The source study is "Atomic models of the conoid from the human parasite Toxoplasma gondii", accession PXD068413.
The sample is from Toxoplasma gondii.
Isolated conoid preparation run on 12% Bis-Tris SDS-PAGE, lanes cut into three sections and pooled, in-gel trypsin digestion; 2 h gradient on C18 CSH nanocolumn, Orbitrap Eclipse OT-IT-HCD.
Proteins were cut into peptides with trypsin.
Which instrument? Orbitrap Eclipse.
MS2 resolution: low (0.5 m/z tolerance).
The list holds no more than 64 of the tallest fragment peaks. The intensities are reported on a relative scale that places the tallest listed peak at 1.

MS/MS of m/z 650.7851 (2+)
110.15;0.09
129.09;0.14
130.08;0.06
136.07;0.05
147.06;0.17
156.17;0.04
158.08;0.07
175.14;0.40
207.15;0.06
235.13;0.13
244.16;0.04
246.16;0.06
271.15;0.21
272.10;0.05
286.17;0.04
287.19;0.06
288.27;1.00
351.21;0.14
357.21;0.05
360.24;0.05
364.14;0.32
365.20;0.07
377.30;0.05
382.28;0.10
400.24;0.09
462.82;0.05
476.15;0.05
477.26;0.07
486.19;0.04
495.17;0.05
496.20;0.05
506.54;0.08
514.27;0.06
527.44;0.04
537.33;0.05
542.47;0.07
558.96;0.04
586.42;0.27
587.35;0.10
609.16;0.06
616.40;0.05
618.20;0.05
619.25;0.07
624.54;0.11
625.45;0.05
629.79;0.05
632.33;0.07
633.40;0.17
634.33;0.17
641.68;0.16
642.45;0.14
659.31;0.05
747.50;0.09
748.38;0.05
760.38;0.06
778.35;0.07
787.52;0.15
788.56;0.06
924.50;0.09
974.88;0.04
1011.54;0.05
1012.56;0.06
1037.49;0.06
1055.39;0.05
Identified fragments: 147.06 [y1 +K] | 246.16 [y2 +V] | 360.24 [y3 +N] | 624.54 [y5 +TY] | 787.52 [y6 +Y] | 924.50 [y7 +H] | 1011.54 [y8 +S] | 586.42 [y9^2 +C(cam)] | 377.30 [b3 +EC(cam)S] | 514.27 [b4 +H] | 778.35 [b6 +YT] | 1055.39 [b8 +YN] | 129.09 [y1-H2O] | 496.20 [b4-H2O] | 659.31 [b5-H2O] | 760.38 [b6-H2O] | 1037.49 [b8-H2O] | 486.19 [a4] | 641.68 [prec-H2O^2] | 110.15 [immonium H] | 136.07 [immonium Y] | 625.45 [y5 13C] | 788.56 [y6 13C]
Peptide candidates:
1. EC(cam)SHYTYNVK [99%]
PTMs: carbamidomethylation on C2
Calculated monoisotopic mass: 1299.5554 Da
Precursor error: +0.2 ppm
Protein's organism: Toxoplasma gondii
Residues the ladder does not order: none